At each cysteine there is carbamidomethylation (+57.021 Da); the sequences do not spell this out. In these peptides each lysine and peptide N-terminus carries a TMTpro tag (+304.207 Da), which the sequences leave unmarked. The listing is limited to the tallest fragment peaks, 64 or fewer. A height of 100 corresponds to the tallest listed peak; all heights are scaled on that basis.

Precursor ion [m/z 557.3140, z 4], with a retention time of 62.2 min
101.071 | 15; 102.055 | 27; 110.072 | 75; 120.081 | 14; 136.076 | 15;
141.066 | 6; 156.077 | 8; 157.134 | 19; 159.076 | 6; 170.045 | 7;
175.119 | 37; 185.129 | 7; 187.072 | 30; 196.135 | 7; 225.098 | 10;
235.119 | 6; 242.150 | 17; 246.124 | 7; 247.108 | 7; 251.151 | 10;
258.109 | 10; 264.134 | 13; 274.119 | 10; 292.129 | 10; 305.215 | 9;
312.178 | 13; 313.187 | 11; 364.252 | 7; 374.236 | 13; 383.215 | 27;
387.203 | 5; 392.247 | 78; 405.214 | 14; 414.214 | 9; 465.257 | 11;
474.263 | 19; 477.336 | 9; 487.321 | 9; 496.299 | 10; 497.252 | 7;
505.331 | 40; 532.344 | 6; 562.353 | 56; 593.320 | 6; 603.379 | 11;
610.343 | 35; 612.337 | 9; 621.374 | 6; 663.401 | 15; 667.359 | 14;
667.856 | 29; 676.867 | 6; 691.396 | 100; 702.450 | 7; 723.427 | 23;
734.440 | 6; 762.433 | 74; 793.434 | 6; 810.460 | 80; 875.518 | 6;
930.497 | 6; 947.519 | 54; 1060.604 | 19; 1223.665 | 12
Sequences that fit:
1. SIGEAIQYLHSINIAHR - 0.99
Molecular formula: C93[13C]7H161N27[15N]2O28; Monoisotopic mass: 2225.2241 Da; Matched intensity: 89%; Protein match: MAP kinase-activated protein kinase 2 (MAPKAPK2, P49137); Measured neutral mass: 2225.227 Da; Order not shown by the fragments: none
Ion assignments: Q immonium at 101.071, E immonium at 102.055, H immonium at 110.072, Y immonium at 136.076, internal-AI-28 at 157.134, internal-GE-28 at 159.076, y1 at 175.119, internal-AI at 185.129, internal-GE at 187.072, internal-HS at 225.098, internal-IQ at 242.150, internal-LH at 251.151, internal-GEA at 258.109, internal-QY-28 at 264.134, internal-QY at 292.129, tag ion at 305.215, y2 at 312.178, internal-AIQ at 313.187, a1 at 364.252, y3 at 383.215, b1 at 392.247, internal-IQY at 405.214, internal-YLH at 414.214, y8-18^2 at 465.257, y8^2 at 474.263, a2 at 477.336, b2-18 at 487.321, y4 at 496.299, b2 at 505.331, b3 at 562.353, y5-17 at 593.320, y5 at 610.343, y10^2 at 612.337, a4 at 663.401, y11-18^2 at 667.359, y11-17^2 at 667.856, b4 at 691.396, y6 at 723.427, a5 at 734.440, b5 at 762.433, y7-17 at 793.434, y7 at 810.460, b6 at 875.518, y8-17 at 930.497, y8 at 947.519, y9 at 1060.604, y10 at 1223.665

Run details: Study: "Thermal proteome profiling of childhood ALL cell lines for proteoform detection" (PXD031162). Sample from Homo sapiens. Sample conditions: material: cells; health: childhood B cell precursor acute lymphoblastic leukemia; extract: soluble protein after heat treatment; fraction: 55. Peptides were produced with trypsin as the protease. Fragment spectra were generated by HCD and measured on Q Exactive HF.